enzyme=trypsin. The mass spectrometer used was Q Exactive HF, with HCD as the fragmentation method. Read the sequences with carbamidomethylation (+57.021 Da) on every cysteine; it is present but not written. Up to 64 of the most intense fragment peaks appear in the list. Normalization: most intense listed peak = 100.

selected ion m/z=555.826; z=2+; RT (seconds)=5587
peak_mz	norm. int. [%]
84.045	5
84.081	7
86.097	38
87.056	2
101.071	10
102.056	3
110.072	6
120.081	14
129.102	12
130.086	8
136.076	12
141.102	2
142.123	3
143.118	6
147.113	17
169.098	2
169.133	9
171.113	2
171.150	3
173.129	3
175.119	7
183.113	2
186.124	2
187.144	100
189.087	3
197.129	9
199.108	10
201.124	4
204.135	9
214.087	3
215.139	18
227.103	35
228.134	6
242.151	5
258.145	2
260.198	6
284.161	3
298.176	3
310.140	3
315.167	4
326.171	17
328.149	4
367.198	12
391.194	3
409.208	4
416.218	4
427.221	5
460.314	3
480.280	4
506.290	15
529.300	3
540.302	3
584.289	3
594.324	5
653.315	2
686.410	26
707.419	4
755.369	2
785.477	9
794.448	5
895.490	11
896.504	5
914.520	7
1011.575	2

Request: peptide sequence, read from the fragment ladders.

The precursor, m/z 555.826 with charge state 2+, has neutral mass 1109.637 Da.

We read the y series from the C-terminus, starting from water plus a proton (19.018):
y1 147.113: +128.095 = K
y2 260.198: +113.085 = L/I
y4 460.314: +200.116 = maybe L/I + S, or T + V; order not shown
y6 686.410: +226.096 = maybe E + P; order not shown
y7 785.477: +99.067 = V
y8 914.520: +129.043 = a gap consistent with E
y9 1011.575: +97.055 = P
From the final y ion to the whole peptide (MH+): 99.07 = V

b ions: N-terminus first, starting mass one proton (1.007):
b2 197.129: +196.122 = maybe P + V; order not shown
b3 326.171: +129.042 = a gap consistent with E

From these steps alone: VP(129.042 Da)V(226.096 Da)(200.116 Da)LK. Any L could be I.

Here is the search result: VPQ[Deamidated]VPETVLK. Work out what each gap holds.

Q[Deamidated] accounts for the 129.042 gap (calc. 129.043).
PE accounts for the 226.096 gap (calc. 226.095).
TV accounts for the 200.116 gap (calc. 200.116).
The whole peptide comes to 1109.633 Da, against 1109.637 measured.

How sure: 0.99
Marked peaks: 84.045 -> E-18 immonium | 84.081 -> K-17 immonium | 86.097 -> L/I immonium | 102.056 -> E immonium | 129.102 -> y1-18 | 130.086 -> y1-17 | 147.113 -> y1 | 169.133 -> a2 | 197.129 -> b2 | 260.198 -> y2 | 298.176 -> a3 | 310.140 -> internal-PET-18 | 326.171 -> b3 | 328.149 -> internal-PET | 427.221 -> internal-VPET | 460.314 -> y4 | 506.290 -> y9^2 | 540.302 -> internal-PETVL | 653.315 -> internal-PQ[Deamidated]VPET | 686.410 -> y6 | 785.477 -> y7 | 896.504 -> y8-18 | 914.520 -> y8 | 1011.575 -> y9